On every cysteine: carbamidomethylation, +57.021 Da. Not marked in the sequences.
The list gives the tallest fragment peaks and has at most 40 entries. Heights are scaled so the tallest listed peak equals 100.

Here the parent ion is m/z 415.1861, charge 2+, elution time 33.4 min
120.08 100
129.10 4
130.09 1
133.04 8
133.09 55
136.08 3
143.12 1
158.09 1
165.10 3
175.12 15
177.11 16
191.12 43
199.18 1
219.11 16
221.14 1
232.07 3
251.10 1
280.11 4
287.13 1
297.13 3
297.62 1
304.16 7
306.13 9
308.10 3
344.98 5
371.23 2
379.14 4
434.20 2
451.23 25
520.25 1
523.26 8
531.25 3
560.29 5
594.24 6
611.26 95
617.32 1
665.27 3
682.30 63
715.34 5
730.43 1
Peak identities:
120.08	imm(F)
611.26	y4
682.30	y5
191.12	a2
451.23	y3
219.11	b2
175.12	y1
306.13	y4^2+
133.04	imm(C(cam))
304.16	y2
594.24	y4-17
280.11	internal CF-28
379.14	b3
297.13	y4-18^2+
308.10	internal CF
665.27	y5-17
232.07	internal AC
434.20	y3-17
158.09	y1-17
297.62	y4-17^2+
287.13	y2-17
Peptide call: FACFER 99%
Formula: C37H52N10O10S
Calculated monoisotopic mass: 828.3589 Da
Bonds covered: 5 of 5
Species: Homo sapiens
Observed mass: 828.358 Da

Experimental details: The sample material stems from Homo sapiens. The enzyme used for digestion was trypsin. Fragmentation method: HCD.